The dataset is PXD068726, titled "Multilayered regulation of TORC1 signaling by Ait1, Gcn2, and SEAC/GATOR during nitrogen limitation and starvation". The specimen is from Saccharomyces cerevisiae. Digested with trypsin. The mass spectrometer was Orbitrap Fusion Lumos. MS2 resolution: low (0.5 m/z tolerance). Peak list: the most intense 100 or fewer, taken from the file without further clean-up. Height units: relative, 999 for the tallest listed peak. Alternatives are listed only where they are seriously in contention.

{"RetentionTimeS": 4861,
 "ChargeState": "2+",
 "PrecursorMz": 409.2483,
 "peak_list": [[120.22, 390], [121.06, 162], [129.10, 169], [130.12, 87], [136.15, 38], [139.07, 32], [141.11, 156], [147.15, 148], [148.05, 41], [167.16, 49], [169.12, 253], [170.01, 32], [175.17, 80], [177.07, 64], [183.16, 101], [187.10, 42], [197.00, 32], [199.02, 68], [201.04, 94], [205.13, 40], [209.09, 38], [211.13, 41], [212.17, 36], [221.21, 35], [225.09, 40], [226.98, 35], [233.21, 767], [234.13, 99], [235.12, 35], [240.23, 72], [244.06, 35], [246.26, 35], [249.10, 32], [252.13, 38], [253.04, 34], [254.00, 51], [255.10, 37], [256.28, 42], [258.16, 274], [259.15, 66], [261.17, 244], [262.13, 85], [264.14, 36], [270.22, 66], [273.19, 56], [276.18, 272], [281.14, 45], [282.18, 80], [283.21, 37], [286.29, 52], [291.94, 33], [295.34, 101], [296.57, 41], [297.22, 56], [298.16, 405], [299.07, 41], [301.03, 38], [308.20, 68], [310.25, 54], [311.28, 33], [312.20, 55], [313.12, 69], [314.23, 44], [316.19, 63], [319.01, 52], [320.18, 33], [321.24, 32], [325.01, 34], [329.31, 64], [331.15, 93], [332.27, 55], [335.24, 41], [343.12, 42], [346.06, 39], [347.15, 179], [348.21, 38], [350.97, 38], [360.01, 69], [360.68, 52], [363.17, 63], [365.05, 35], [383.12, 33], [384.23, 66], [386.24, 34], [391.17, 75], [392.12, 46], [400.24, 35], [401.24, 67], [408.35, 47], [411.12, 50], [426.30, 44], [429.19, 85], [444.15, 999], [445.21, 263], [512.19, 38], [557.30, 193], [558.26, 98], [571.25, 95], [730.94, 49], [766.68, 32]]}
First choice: LFIPAEK - high
Mods: none | Mass error: +9.2 ppm | Matched intensity: 42% | Source protein: General amino-acid permease GAP1 (GAP1, P19145) | Location: 556-562 | Protein's organism: Saccharomyces cerevisiae | Precursor neutral mass: 816.482 Da
Labelled peaks: imm F 120.22 | y1-H2O 129.10 | y1 147.15 | a2 233.21 | y2-H2O 258.16 | b2 261.17 | y2 276.18 | y3 347.15 | y4 444.15 | y4 isotope 445.21 | y5 557.30